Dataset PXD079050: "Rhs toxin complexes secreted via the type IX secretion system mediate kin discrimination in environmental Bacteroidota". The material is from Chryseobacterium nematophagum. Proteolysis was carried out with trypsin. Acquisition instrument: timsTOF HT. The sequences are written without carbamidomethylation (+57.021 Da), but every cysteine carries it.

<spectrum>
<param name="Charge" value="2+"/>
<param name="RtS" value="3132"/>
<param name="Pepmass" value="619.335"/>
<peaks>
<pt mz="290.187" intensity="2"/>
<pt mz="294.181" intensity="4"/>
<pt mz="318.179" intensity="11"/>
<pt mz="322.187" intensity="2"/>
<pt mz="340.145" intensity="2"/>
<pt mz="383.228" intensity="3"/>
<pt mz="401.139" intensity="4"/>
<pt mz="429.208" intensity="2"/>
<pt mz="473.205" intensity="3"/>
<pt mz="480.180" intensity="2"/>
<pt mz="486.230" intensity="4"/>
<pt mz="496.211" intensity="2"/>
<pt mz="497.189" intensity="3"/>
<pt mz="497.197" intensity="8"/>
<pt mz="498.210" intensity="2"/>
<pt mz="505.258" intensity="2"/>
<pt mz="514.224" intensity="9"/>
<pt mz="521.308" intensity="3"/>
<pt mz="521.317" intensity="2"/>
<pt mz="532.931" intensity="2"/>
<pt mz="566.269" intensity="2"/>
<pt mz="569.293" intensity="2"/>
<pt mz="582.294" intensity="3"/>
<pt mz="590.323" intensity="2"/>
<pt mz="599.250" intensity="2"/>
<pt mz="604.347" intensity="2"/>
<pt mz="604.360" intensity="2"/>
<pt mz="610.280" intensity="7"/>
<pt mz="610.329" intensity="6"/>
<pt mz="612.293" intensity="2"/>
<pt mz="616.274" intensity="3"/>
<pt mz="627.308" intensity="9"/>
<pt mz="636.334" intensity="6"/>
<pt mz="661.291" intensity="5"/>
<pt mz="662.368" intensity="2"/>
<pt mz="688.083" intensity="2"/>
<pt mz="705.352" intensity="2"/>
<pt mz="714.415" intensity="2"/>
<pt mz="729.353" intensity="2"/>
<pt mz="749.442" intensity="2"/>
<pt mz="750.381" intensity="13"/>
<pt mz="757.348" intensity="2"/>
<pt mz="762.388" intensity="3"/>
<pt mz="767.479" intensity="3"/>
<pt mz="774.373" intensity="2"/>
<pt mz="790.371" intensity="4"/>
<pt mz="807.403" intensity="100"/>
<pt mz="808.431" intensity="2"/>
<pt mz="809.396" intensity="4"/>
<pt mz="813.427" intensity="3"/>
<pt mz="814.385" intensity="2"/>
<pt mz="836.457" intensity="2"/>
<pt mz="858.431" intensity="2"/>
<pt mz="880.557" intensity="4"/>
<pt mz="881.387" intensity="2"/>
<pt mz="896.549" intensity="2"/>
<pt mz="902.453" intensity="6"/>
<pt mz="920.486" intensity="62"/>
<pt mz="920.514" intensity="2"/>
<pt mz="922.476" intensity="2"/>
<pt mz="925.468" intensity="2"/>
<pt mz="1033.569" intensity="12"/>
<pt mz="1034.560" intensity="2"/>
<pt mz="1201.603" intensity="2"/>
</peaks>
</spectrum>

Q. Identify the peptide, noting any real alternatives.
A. GFLLGNDNIFK
Reliability: 99%

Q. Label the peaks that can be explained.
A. {"a3": 290.187, "y2": 294.181, "b3": 318.179, "int. GNDN": 401.139, "y4": 521.308, "precursor-H2O^2+": 610.329, "y5": 636.334, "y6": 750.381, "y7-NH3": 790.371, "y7": 807.403, "b8-NH3": 814.385, "y8": 920.486, "y9": 1033.569}

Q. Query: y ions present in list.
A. y2, y4, y5, y6, y7, y8 and y9.

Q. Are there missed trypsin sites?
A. None were missed.